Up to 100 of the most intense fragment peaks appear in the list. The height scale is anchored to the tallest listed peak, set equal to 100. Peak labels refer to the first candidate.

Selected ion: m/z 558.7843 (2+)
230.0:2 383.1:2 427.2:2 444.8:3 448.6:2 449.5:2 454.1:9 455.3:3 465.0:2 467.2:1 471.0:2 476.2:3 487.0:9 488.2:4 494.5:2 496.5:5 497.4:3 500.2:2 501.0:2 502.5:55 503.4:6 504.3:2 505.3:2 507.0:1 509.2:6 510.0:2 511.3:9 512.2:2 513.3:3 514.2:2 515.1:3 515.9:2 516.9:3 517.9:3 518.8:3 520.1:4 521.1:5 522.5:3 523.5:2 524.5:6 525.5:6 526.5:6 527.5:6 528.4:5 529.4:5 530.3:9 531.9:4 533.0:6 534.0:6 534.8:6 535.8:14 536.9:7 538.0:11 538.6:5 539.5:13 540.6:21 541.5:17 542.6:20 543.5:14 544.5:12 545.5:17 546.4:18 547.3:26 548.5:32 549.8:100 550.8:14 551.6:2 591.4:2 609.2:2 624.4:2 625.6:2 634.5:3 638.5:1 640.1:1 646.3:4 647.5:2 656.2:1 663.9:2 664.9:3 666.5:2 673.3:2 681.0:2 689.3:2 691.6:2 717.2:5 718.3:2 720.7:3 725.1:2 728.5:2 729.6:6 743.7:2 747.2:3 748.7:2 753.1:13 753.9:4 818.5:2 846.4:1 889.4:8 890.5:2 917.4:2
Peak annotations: {"b4-17": 383.1, "b5-17": 454.1, "b5-17 isotope": 455.3, "y4": 476.2, "y5-17": 530.3, "y5": 547.3, "precursor-18^2+": 549.8, "y6": 646.3, "y6 isotope": 647.5}
Likeliest peptide: QAAEAVAEEAK (99%)
PTMs: none
Elemental formula: C46H77N13O19
Monoisotopic mass: 1115.5459 Da
Error: +7.3 ppm
Share of listed intensity explained: 23%
Bonds covered: 3 of 10
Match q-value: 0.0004
Observed mass: 1115.554 Da
Residues the ladder does not order: Q1-A5, E8-K11

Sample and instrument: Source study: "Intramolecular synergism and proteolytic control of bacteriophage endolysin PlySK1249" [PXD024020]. The study's record names Streptococcus agalactiae FSL S3-026 and Streptococcus dysgalactiae subsp. equisimilis SK1249. Digestion enzyme: trypsin. MS2 resolution: low (0.5 m/z tolerance).